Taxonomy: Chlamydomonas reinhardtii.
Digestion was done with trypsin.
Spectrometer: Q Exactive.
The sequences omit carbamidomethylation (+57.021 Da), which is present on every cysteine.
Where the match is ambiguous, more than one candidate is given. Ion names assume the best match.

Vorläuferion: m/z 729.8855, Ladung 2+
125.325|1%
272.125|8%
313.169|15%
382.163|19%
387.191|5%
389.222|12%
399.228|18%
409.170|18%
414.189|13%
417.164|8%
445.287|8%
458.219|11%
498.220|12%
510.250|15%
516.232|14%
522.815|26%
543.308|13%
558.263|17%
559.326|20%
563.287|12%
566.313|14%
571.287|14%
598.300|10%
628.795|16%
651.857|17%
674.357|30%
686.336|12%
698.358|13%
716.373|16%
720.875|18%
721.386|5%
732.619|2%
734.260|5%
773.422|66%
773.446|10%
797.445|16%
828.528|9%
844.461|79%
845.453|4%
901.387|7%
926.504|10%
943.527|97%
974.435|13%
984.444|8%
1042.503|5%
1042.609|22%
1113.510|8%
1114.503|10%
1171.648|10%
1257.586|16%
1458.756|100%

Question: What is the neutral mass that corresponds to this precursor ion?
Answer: Using (m/z − 1.00728) × 2, the mass is 1457.756 Da.

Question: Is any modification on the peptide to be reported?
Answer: The answer is no.

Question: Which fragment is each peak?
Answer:
m/z 445.287: y4
m/z 559.326: y5
m/z 674.357: y6
m/z 773.422: y7
m/z 844.461: y8
m/z 943.527: y9
m/z 1042.609: y10
m/z 1171.648: y11
m/z 417.164: b4
m/z 516.232: b5
m/z 686.336: b7
m/z 926.504: y9-NH3
m/z 498.220: b5-H2O
m/z 720.875: prec-H2O²⁺
m/z 1458.756: prec

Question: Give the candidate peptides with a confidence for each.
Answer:
1. ASEEVVAVDNAARK - almost certain, 99%

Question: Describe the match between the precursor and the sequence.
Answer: The mass error is +6.2 ppm, as the calculated m/z is 729.8810.

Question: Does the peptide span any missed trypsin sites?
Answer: n = 1; after R13.